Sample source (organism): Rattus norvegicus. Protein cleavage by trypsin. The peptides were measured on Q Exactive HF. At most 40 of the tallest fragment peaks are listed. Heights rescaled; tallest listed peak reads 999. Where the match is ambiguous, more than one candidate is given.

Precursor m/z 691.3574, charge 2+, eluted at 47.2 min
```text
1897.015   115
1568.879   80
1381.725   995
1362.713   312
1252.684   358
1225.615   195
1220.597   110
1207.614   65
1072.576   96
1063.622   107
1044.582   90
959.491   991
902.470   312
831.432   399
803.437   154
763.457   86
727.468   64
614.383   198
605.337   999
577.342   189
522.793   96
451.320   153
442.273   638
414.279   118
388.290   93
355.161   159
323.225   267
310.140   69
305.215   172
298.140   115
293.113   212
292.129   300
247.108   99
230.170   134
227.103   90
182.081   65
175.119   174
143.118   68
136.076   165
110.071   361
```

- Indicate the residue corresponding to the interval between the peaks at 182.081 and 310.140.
  Delta = 128.059; match: glutamine (Q) (residue mass 128.059).

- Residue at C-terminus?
  It is tyrosine (Y).

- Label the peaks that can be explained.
    110.07 imm H
  136.08 imm Y
  182.08 y1
  227.10 int(PE)
  292.13 y2-H2O
  293.11 y2-NH3
  298.14 int(PEA)
  305.22 tag ion
  310.14 y2
  355.16 int(PEAG)
  414.28 a1
  442.27 b1
  577.34 a2
  605.34 b2
  803.44 a4
  831.43 b4
  902.47 b5
  959.49 b6
  1044.58 a7
  1072.58 b7

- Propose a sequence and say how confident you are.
  (tmtpro)-HYPEAGIQY
Certainty: 99%
Lower-ranked matches: none close

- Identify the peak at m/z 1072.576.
  m/z 1072.576 is assigned as b7, that is, the first 7 residues (HYPEAGI), charge 1+.

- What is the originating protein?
  NADH dehydrogenase [ubiquinone] 1 alpha subcomplex subunit 10, mitochondrial (Ndufa10, Q561S0), residues 85 to 93; it is shared, with other genes numbering 1.

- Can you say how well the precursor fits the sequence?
  Error in ppm: +0.3 (calculated m/z 691.3572).

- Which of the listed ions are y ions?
  y1 and y2.